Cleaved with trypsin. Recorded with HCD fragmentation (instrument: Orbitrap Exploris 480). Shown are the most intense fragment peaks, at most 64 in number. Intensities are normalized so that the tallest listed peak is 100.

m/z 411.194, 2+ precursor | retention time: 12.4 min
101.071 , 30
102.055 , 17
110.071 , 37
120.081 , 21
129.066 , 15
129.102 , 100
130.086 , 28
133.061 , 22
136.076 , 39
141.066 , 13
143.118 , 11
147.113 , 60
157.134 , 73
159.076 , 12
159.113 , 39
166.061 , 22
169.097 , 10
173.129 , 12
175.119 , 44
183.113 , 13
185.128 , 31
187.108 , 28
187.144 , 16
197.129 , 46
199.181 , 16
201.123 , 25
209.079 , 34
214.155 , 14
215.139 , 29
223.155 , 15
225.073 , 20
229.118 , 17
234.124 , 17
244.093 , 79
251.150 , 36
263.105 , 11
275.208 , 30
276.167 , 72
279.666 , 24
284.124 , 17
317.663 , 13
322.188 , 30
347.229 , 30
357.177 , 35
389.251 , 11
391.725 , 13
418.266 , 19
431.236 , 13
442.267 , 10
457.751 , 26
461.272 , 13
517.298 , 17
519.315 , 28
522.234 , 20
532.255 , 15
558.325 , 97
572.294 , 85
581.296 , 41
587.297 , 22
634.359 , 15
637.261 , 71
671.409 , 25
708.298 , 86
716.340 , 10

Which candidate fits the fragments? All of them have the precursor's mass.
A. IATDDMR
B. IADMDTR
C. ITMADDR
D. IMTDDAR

Final answer: B, IADMDTR. The counts of b and y ions that match are 4 for A, 6 for B, 3 for C and 2 for D.

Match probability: 0.98
Annotation: 157.134 is a2; 175.119 is y1; 185.128 is b2; 276.167 is y2; 522.234 is y4; 637.261 is y5; 708.298 is y6